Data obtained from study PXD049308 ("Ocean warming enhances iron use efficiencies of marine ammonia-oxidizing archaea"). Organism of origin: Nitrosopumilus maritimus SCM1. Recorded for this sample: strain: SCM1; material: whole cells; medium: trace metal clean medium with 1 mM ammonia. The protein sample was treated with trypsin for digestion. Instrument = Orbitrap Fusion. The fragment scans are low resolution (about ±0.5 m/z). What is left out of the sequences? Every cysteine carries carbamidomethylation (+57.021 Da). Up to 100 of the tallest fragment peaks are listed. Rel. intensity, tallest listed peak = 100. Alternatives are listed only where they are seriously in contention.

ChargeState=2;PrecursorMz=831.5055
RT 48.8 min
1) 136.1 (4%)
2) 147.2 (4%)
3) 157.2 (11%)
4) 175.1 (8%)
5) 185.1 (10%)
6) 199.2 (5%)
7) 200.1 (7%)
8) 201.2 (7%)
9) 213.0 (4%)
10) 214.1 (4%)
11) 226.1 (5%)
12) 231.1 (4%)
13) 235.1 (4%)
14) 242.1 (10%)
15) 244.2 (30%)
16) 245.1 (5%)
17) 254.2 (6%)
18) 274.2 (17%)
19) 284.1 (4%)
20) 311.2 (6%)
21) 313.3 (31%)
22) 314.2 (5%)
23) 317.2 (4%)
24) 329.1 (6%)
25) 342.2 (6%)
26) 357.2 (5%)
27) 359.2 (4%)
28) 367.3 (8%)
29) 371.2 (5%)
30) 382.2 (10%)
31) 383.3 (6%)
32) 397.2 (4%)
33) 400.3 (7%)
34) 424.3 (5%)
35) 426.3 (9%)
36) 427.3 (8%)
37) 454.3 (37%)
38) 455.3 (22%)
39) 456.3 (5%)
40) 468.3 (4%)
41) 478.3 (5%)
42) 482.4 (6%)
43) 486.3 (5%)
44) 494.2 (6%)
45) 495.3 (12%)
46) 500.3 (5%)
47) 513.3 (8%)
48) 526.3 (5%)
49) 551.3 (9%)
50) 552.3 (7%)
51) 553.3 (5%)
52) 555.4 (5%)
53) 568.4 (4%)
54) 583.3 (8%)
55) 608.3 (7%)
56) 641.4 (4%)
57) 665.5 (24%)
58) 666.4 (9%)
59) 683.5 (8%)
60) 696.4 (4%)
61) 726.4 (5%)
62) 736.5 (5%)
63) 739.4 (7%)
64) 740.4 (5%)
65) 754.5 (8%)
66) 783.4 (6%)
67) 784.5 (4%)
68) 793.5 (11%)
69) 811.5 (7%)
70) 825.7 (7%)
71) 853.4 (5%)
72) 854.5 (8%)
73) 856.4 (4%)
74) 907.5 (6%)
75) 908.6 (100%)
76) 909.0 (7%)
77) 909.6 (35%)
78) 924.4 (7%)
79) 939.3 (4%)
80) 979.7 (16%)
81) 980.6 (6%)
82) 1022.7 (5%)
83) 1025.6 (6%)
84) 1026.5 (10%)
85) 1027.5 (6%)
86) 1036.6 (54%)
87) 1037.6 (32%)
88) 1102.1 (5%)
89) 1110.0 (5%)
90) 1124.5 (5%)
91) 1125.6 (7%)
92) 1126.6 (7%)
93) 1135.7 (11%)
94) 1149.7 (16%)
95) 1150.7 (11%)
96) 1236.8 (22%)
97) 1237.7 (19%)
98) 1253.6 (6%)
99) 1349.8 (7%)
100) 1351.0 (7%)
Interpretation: ALQLSLGAPPFIPIPK, 0.99
Mods: none
Chemical formula: C81H132N18O19
Share of listed intensity explained: 53%
Bonds covered: 12 of 15
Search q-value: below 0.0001
Organism: Nitrosopumilus maritimus
Peak labels: 147.2 [y1], 157.2 [a2], 185.1 [b2], 244.2 [y2], 313.3 [b3], 357.2 [y3], 426.3 [b4], 454.3 [y4], 495.3 [b5-H2O], 513.3 [b5], 608.3 [b6-H2O], 665.5 [b7-H2O], 683.5 [b7], 736.5 [b8-H2O], 739.4 [y14(2+)], 754.5 [b8], 793.5 [y7-H2O], 811.5 [y7], 908.6 [y8], 979.7 [y9], 980.6 [y9 13C], 1036.6 [y10], 1037.6 [y10 13C], 1149.7 [y11], 1150.7 [y11 13C], 1236.8 [y12], 1237.7 [y12 13C], 1349.8 [y13], 1351.0 [y13 13C]